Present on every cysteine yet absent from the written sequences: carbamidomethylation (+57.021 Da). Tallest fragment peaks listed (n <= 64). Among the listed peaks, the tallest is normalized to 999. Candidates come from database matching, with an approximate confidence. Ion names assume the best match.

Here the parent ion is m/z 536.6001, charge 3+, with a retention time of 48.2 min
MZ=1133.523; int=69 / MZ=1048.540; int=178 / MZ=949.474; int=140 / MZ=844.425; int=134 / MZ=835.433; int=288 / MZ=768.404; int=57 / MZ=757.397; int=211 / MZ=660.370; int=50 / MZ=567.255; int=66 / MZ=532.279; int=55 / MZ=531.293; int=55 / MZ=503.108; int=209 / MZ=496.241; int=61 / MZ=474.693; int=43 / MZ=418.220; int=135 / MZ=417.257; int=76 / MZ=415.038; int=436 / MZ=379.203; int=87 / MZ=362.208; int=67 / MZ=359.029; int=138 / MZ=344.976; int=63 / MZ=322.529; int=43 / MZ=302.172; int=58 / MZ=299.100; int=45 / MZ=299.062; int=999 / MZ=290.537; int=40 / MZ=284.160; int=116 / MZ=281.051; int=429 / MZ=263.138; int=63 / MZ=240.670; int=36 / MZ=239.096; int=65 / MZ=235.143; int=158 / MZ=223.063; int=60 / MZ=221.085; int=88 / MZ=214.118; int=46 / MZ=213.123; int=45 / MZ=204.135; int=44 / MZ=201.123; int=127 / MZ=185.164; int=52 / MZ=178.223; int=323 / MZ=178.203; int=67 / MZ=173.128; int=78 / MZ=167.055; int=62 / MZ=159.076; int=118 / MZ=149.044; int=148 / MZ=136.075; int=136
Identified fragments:
m/z 417.257: y2
m/z 532.279: y3
m/z 757.397: y5
m/z 379.203: y5 2+
m/z 844.425: y6
m/z 567.255: y8 2+
m/z 263.138: b2
m/z 362.208: b3
m/z 235.143: a2
m/z 136.075: imm Y
Leading candidate: YVVLCESPQDK[+114.0429]R, near certain, 99%
Mods: a diglycine remnant of ubiquitin on K11
Monoisotopic mass: 1606.7773 Da
Precursor mass error: +0.7 ppm
Share of listed intensity explained: 17%
Protein: TBC1 domain family member 15 (TBC1D15, Q8TC07)
Residues: 180-191
Species: Homo sapiens
Observed mass: 1606.778 Da

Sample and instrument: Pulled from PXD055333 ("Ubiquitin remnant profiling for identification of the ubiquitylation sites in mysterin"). The sample was prepared from Homo sapiens. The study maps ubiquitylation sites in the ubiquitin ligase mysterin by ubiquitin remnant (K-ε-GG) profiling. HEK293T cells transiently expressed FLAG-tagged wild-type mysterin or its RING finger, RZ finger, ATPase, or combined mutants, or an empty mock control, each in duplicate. The sample: strain: HEK293T; material: cells; extract: K-ε-GG ubiquitin remnant peptide enrichment. Proteins were digested with trypsin. Which instrument and fragmentation? Orbitrap Fusion Lumos and HCD.